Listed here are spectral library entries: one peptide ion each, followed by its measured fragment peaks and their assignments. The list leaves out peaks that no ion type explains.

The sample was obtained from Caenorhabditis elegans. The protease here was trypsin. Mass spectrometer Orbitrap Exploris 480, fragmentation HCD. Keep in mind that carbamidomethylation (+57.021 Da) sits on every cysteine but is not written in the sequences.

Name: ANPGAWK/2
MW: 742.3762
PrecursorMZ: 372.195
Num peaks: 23
129.101 105 y_1-18
130.085 31 y_1-17
147.112 99 y_1
155.080 67 PG internal
158.092 135 a_2
159.091 89 W immonium
169.060 446 b_2-17
186.086 449 b_2
226.117 248 PGA internal
230.128 10 AW-28 internal
258.124 19 AW internal
266.114 12 b_3-17
279.654 804 y_5^2
315.181 20 y_2-18
316.163 27 y_2-17
323.134 29 b_4-17
333.190 188 y_2
363.682 13 precursor-17^2
404.228 77 y_3
412.195 176 PGAW internal
461.248 271 y_4
558.300 999 y_5
672.339 17 y_6
How sure: 99%

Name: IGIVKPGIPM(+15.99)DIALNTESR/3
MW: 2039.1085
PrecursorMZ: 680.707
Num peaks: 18
127.086 144 PG-28 internal
155.081 390 PG internal
171.113 170 b_2
175.119 119 y_1
226.153 107 KP internal
262.149 118 y_2
284.196 220 b_3
360.123 381 PM(+15.99)D internal
396.259 242 KPGI internal
569.318 127 b_11^2
606.279 361 y_5
631.798 640 y_11^2
719.365 733 y_6
765.388 150 y_14^2
778.515 788 b_8
790.405 999 y_7
829.429 207 y_15^2
1018.529 330 y_9
How sure: 99%

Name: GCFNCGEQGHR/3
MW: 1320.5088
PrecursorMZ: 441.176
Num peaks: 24
120.080 999 F immonium
133.043 88 C(cam) immonium
175.118 203 y_1
190.064 137 a_2
218.058 331 b_2
240.618 69 y_4-17^2
262.117 103 FN internal
275.079 77 NC internal
312.179 56 y_2
369.196 275 y_3
413.178 42 y_7-18^2
413.666 87 y_7-17^2
422.180 176 y_7^2
470.689 108 y_8-17^2
479.198 160 y_8^2
480.223 64 y_4-17
497.256 238 y_4
544.220 93 y_9-17^2
552.736 176 y_9^2
626.298 85 y_5
666.298 44 y_6-17
683.319 343 y_6
843.348 304 y_7
957.398 81 y_8
How sure: 99%